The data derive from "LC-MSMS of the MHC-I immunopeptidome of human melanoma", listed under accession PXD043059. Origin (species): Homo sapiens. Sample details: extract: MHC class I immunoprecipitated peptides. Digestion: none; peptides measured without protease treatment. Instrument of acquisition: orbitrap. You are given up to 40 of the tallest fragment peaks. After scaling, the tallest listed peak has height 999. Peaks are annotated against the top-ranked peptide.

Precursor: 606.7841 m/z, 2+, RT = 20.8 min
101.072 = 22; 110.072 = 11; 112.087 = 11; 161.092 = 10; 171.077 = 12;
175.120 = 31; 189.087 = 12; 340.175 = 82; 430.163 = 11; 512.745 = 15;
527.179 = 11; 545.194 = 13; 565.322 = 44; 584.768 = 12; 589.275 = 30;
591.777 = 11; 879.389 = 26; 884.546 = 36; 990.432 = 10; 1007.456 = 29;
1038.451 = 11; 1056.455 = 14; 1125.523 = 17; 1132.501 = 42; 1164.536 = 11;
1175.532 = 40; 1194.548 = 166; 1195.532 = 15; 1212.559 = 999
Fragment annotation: 175.120 y1, 565.322 y4, 512.745 y8++, 1125.523 y9, 189.087 b2, 1038.451 b9, 879.389 y7-NH3, 1007.456 y8-NH3, 171.077 b2-H2O, 161.092 a2, 1212.559 prec, 101.072 immonium Q, 112.087 immonium R-NH3
Best candidate: STQSEDFSRR
Confidence: 0.90
Calculated mass: 1211.5531 Da; Mass error: +0.5 ppm; Matched intensity: 71%; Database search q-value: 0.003; Protein: Ras GTPase-activating protein nGAP (RASAL2, Q9UJF2); Protein positions: 838-847; Species: Homo sapiens; Residues whose order the peaks leave open: Q3-D6, F7-R9